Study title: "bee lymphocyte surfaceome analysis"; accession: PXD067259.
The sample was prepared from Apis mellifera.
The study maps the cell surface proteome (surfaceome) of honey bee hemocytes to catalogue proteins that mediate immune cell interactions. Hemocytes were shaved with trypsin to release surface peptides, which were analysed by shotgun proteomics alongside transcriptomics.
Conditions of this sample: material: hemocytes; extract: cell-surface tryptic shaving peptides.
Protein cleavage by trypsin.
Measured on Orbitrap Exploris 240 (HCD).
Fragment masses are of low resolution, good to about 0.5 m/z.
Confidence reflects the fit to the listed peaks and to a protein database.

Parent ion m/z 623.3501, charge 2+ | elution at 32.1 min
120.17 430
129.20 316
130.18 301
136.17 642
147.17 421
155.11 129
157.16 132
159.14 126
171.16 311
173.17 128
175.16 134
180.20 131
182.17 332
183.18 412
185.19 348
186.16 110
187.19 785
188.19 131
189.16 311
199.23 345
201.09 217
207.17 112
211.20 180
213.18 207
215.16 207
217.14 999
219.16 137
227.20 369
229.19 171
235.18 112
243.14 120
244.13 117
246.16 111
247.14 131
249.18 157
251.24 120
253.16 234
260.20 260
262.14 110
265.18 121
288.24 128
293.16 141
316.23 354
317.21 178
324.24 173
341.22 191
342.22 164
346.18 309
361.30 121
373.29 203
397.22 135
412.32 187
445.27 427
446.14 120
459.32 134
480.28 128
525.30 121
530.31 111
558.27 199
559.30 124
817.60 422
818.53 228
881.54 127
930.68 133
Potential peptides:
- TDVISEEVILK (0.99)
Chemical formula: C55H96N12O20
Precursor mass error: -0.6 ppm
Explained intensity: 26%
Protein's organism: Apis mellifera
Measured neutral mass: 1244.686 Da
Stretches of unproven order: T1-D2, S5-V8
Matched peaks:
120.17 430 n/a
129.20 316 y1-H2O
130.18 301 n/a
136.17 642 n/a
147.17 421 y1
155.11 129 n/a
157.16 132 n/a
159.14 126 n/a
171.16 311 n/a
173.17 128 n/a
175.16 134 n/a
180.20 131 n/a
182.17 332 n/a
183.18 412 n/a
185.19 348 n/a
186.16 110 n/a
187.19 785 n/a
188.19 131 n/a
189.16 311 a2
199.23 345 n/a
201.09 217 n/a
207.17 112 n/a
211.20 180 n/a
213.18 207 n/a
215.16 207 n/a
217.14 999 b2
219.16 137 n/a
227.20 369 n/a
229.19 171 n/a
235.18 112 n/a
243.14 120 n/a
244.13 117 n/a
246.16 111 n/a
247.14 131 n/a
249.18 157 n/a
251.24 120 n/a
253.16 234 n/a
260.20 260 y2
262.14 110 n/a
265.18 121 n/a
288.24 128 a3
293.16 141 n/a
316.23 354 b3
317.21 178 n/a
324.24 173 n/a
341.22 191 n/a
342.22 164 n/a
346.18 309 n/a
361.30 121 n/a
373.29 203 y3
397.22 135 n/a
412.32 187 n/a
445.27 427 n/a
446.14 120 n/a
459.32 134 n/a
480.28 128 n/a
525.30 121 n/a
530.31 111 n/a
558.27 199 n/a
559.30 124 n/a
817.60 422 y7
818.53 228 y7 M+1
881.54 127 n/a
930.68 133 y8